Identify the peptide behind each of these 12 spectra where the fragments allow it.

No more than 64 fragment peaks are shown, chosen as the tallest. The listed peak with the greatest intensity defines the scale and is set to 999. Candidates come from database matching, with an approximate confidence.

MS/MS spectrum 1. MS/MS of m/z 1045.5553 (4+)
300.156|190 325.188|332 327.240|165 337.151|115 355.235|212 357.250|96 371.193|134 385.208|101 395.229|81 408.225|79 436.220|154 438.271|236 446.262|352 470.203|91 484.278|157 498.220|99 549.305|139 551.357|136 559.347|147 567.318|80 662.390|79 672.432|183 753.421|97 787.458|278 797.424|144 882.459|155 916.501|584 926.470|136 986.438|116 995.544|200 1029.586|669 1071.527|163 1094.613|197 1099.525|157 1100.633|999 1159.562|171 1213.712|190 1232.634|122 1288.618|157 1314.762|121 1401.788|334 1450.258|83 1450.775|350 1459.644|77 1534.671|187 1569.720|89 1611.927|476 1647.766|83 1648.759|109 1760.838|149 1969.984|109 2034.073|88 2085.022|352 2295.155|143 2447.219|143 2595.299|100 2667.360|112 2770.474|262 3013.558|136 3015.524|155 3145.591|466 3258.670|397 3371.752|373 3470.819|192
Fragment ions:
internal AVE: 300.156
internal PQV: 325.188
internal AIAV: 355.235
internal PQVL: 438.271
y4: 446.262
internal PQVLL: 551.357
y5: 559.347
y6: 672.432
y7: 787.458
y8: 916.501
y9: 1029.586
y10: 1100.633
y11: 1213.712
y12: 1314.762
y13: 1401.788
y15: 1611.927
Possible sequences: {"LCIARAIAVEPQVLLM(+15.99)DEPCSALDPISTLAIEDLIGELK": "90%"}
Formula: C184H312N44O59S3
Intensity explained: 42%
Backbone bonds with an ion: 11 of 38

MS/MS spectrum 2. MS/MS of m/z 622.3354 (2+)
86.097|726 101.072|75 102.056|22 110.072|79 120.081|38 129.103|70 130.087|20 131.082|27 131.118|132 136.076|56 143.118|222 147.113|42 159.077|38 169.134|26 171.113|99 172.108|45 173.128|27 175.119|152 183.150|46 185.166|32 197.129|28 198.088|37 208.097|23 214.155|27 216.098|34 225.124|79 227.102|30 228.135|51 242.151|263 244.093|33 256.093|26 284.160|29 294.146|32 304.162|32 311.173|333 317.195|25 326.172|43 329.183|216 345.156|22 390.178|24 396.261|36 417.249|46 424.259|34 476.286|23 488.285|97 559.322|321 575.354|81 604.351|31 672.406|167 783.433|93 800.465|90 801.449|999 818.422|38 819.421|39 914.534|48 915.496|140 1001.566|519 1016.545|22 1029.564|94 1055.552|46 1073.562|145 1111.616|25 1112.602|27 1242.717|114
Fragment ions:
imm. L/I: 86.097
imm. Q: 101.072
imm. E: 102.056
internal GT-CO: 131.082
a2: 143.118
internal GT: 159.077
b2: 171.113
y1: 175.119
internal QI-CO: 214.155
internal N(+0.98)Q-CO: 216.098
b3: 228.135
internal QI: 242.151
internal N(+0.98)Q: 244.093
y2: 304.162
b4-H2O: 311.173
b4: 329.183
y3: 417.249
y4: 488.285
y5: 559.322
y6: 672.406
y7-NH3: 783.433
y7: 800.465
y8: 915.496
y9: 1016.545
y10-H2O: 1055.552
y10: 1073.562
Possible sequences: {"GLGTN(+0.98)QIAALER": "80%", "GLGTNQ(+0.98)IAALER": "15%"}

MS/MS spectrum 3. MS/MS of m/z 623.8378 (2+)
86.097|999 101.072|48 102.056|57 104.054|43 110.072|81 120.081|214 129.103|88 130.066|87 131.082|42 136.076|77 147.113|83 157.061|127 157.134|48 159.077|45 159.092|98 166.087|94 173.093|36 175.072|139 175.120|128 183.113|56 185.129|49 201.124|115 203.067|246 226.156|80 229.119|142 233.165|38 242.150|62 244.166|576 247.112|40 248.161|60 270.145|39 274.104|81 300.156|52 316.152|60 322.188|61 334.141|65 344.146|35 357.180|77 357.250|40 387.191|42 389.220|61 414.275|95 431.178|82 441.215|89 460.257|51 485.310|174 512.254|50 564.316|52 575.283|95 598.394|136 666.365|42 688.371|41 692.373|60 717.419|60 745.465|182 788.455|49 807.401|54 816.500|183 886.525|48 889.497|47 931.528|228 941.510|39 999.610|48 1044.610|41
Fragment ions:
imm. L/I: 86.097
imm. F: 120.081
y1-H2O: 129.103
y1: 147.113
internal IA-CO: 157.134
a2: 175.072
internal IA: 185.129
internal DL-CO: 201.124
b2: 203.067
y2-H2O: 226.156
internal DL: 229.119
internal IAG: 242.150
y2: 244.166
internal LDA: 300.156
b3: 316.152
internal DAF: 334.141
internal DLD: 344.146
y3: 357.250
internal FIAG: 389.220
y4: 414.275
b4: 431.178
y5: 485.310
y6: 598.394
y7: 745.465
y8: 816.500
y9: 931.528
y10: 1044.610
Possible sequences: {"SDLDAFIAGLPK": "99%"}
Formula: C57H91N13O18
Intensity explained: 65%
Backbone bonds with an ion: 10 of 11

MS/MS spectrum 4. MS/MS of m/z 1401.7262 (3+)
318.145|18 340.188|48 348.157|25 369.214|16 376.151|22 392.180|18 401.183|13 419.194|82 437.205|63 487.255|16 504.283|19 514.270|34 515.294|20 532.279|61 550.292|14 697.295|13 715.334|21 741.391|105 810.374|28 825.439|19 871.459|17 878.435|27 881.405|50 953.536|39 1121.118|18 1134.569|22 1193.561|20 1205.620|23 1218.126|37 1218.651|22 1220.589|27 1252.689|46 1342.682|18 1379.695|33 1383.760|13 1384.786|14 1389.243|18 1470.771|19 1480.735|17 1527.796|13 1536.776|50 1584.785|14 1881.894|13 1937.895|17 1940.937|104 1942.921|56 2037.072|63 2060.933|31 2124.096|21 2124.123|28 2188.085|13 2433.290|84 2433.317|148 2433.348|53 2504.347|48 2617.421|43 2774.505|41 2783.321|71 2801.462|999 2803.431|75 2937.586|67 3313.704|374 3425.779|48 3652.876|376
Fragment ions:
b3-H2O: 318.145
internal LPE: 340.188
internal PYD: 376.151
b4-H2O: 419.194
b4: 437.205
b5-H2O: 532.279
b5: 550.292
internal PELPYD: 715.334
y7: 825.439
b8-H2O: 871.459
y8: 953.536
y10: 1205.620
y22 2+: 1252.689
y11: 1342.682
y17: 2037.072
y18: 2124.096
y21: 2433.317
y22: 2504.347
y23: 2617.421
y29: 3313.704
y32: 3652.876
Possible sequences: {"ATYTLPELPYDYSALAPVISPEIIELHHDKHHAAYVK at M+1": "90%"}
Formula: C196H293N47O56
Intensity explained: 39%
Backbone bonds with an ion: 12 of 36

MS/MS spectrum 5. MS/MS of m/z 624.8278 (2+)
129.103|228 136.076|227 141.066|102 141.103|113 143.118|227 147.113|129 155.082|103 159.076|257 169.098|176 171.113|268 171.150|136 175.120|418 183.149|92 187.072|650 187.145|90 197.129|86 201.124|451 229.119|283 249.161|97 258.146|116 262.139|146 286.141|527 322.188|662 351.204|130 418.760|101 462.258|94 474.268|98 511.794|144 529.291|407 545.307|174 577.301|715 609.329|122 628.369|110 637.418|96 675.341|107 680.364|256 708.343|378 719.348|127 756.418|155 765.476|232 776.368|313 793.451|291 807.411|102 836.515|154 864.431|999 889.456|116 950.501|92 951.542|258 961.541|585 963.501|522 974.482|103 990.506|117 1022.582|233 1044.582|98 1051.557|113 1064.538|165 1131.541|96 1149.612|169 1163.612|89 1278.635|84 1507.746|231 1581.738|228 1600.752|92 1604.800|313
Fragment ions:
y1-H2O: 129.103
y1: 147.113
a2: 159.076
b2: 187.072
y2: 262.139
y4: 462.258
y5: 609.329
y6: 680.364
y7: 793.451
y9: 961.541
y10-H2O: 1044.582
Possible sequences: {"ADTPALAFTVDK": "99%"}
Formula: C56H89N13O19
Intensity explained: 20%
Backbone bonds with an ion: 8 of 11

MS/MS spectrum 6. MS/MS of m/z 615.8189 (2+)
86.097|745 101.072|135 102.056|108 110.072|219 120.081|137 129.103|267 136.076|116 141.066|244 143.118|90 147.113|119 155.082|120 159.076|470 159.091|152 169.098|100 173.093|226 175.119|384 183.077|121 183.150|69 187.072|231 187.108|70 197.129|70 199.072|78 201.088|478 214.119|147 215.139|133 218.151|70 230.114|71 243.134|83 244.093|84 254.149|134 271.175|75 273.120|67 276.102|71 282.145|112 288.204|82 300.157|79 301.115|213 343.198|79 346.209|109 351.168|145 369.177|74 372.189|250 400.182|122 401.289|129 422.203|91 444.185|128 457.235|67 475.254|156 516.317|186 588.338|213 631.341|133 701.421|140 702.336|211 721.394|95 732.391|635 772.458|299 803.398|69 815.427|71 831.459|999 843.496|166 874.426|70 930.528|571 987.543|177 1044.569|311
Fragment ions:
imm. L/I: 86.097
a2: 159.076
y1: 175.119
b2: 187.072
internal GGV: 214.119
b3: 244.093
y2-NH3: 271.175
a4: 273.120
y2: 288.204
b4: 301.115
a5: 372.189
b5: 400.182
y3: 401.289
y4: 516.317
y5: 631.341
y6: 732.391
y7: 831.459
y8: 930.528
y9: 987.543
y10: 1044.569
Possible sequences: {"N(+0.98)AGGVVTDDIIR": "98%"}
Formula: C51H87N15O20
Intensity explained: 51%
Backbone bonds with an ion: 10 of 11

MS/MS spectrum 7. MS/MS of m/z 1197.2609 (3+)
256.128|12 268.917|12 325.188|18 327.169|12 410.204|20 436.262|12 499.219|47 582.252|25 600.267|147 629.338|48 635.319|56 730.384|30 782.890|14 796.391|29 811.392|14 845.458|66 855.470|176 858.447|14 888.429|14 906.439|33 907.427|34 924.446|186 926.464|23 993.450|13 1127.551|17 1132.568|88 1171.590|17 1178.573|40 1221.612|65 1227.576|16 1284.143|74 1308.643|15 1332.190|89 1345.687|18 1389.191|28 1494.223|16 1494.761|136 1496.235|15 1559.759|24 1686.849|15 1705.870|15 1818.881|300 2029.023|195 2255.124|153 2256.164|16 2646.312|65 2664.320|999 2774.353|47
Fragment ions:
b3: 256.128
internal PVQ: 325.188
b4: 327.169
internal PPQS: 410.204
internal PGASGE: 499.219
b7-H2O: 582.252
b7: 600.267
y6: 629.338
y7: 730.384
b9: 796.391
y8: 858.447
b10-H2O: 906.439
b10-NH3: 907.427
b10: 924.446
y23 2+: 1127.551
y11: 1221.612
y12: 1308.643
y30 2+: 1494.223
y18: 1818.881
y20: 2029.023
y27-NH3: 2646.312
y28-NH3: 2774.353
Possible sequences: {"TPGASGEPVQPPQSPGAPLPTGPASSPEHQTPAQGTR at M+3": "45%", "TPGASGEPVQPPQ(+0.98)SPGAPLPTGPASSPEHQTPAQGTR at M+2": "45%"}

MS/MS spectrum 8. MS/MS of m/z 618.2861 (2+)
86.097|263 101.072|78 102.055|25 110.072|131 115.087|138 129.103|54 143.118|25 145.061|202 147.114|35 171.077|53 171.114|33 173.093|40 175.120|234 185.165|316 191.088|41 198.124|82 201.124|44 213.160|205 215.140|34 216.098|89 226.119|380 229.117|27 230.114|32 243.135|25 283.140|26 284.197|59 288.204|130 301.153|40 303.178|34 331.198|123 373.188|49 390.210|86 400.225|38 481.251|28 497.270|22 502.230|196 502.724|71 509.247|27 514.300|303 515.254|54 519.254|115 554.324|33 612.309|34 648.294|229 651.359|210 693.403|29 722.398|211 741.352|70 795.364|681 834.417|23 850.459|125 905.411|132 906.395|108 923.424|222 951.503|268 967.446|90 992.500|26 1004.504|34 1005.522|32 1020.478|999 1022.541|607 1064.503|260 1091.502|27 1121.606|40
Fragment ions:
imm. Q: 101.072
imm. E: 102.055
b2: 145.061
y1: 175.120
internal PQ-CO: 198.124
b3: 216.098
internal PQ: 226.119
y2: 303.178
y3-NH3: 373.188
y3: 390.210
y4-NH3: 502.230
y4: 519.254
y5: 648.294
y6: 795.364
y7-H2O: 905.411
y7-NH3: 906.395
y7: 923.424
y8: 1020.478
Possible sequences: {"SGAPQFEESQR": "99%"}
Formula: C51H78N16O20
Intensity explained: 46%
Backbone bonds with an ion: 9 of 10

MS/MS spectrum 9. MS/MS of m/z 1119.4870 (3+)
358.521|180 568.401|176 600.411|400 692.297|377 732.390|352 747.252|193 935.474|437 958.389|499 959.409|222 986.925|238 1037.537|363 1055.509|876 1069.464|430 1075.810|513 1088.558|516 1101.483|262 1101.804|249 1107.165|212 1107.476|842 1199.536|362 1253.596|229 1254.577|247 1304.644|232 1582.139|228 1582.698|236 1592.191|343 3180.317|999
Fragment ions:
b14 2+: 692.297
b10: 958.389
y21 2+: 986.925
b22 2+: 1069.464
y25 2+: 1199.536
b34-H2O 2+: 1582.139
y33 2+: 1592.191
Possible sequences: {"DGRPGSGSEDGRPDTEPGSGPEGGRPGSGSGSEDR at M+1": "60%"}

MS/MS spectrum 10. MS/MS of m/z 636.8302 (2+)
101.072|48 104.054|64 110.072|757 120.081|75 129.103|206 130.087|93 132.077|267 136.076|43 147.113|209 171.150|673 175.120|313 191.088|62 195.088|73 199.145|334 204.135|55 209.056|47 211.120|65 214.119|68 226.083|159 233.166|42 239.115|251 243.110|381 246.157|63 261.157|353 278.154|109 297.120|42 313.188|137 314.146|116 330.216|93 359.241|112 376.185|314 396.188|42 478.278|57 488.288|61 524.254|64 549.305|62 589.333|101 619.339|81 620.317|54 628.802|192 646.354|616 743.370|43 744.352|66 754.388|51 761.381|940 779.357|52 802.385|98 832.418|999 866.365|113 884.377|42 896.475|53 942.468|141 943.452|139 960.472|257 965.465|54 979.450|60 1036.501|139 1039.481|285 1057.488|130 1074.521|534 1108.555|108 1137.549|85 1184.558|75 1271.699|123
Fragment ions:
imm. Q: 101.072
a2: 171.150
y1: 175.120
b2: 199.145
internal VN: 214.119
internal NQ: 243.110
y2: 246.157
b3: 313.188
internal NQA: 314.146
y3: 359.241
y4: 488.288
y5: 589.333
y6: 646.354
y7-H2O: 743.370
y7-NH3: 744.352
y7: 761.381
y8: 832.418
y9-H2O: 942.468
y9-NH3: 943.452
y9: 960.472
y10-NH3: 1057.488
y10: 1074.521
Possible sequences: {"VVNQAN(+0.98)GTELAR": "99%"}
Formula: C52H89N17O20
Intensity explained: 54%
Backbone bonds with an ion: 10 of 11

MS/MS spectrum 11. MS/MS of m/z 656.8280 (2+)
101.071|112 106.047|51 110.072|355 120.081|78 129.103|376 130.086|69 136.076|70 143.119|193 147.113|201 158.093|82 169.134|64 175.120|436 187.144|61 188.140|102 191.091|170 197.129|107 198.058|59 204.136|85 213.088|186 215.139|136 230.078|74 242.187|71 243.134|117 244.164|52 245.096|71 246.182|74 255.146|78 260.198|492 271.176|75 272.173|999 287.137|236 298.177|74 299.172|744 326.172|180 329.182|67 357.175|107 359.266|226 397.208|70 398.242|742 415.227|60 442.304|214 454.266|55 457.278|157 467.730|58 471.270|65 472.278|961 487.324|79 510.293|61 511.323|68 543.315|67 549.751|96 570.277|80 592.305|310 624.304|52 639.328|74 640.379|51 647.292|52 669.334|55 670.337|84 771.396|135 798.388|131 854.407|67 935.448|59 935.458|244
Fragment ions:
imm. Q: 101.071
a2: 215.139
b2: 243.134
y3: 287.137
a3: 329.182
b3: 357.175
y4: 415.227
y8: 771.396
Possible sequences: {"IENGQGADIKPGN": "65%"}

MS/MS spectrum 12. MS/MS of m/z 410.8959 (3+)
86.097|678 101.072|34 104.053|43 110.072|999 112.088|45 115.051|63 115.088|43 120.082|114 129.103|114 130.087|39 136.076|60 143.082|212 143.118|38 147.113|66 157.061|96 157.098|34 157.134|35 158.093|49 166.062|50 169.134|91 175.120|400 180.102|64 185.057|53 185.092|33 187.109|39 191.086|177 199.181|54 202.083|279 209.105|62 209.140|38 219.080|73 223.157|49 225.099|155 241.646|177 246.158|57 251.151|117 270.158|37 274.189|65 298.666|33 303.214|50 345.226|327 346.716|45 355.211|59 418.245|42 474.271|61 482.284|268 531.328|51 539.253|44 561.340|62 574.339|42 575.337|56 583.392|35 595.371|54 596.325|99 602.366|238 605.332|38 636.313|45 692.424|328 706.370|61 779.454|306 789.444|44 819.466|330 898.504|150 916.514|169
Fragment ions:
imm. L/I: 86.097
imm. H: 110.072
imm. R-NH3: 112.088
internal SP-CO: 157.098
y1-NH3: 158.093
y1: 175.120
b2-NH3: 185.057
internal SP: 185.092
b2: 202.083
internal HA: 209.105
internal LH-CO: 223.157
internal HS: 225.099
y4 2+: 241.646
internal LH: 251.151
y2: 274.189
y3: 345.226
y6 2+: 346.716
y4: 482.284
y5: 595.371
b6: 636.313
y6: 692.424
y7: 779.454
y8-H2O: 898.504
y8: 916.514
Possible sequences: {"SNLHSPLHAVR": "99%"}
Formula: C53H87N19O15
Intensity explained: 62%
Backbone bonds with an ion: 9 of 10

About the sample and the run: Material from Streptomyces rimosus subsp. rimosus was analysed. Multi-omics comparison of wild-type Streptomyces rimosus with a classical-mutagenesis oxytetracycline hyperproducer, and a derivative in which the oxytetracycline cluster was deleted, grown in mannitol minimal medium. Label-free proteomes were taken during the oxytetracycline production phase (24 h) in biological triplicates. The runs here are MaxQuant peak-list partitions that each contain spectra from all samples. Protein cleavage by trypsin. Measured on Q Exactive HF. The peak lists were processed by MaxQuant, which moves fragments of known charge to their 1+ m/z.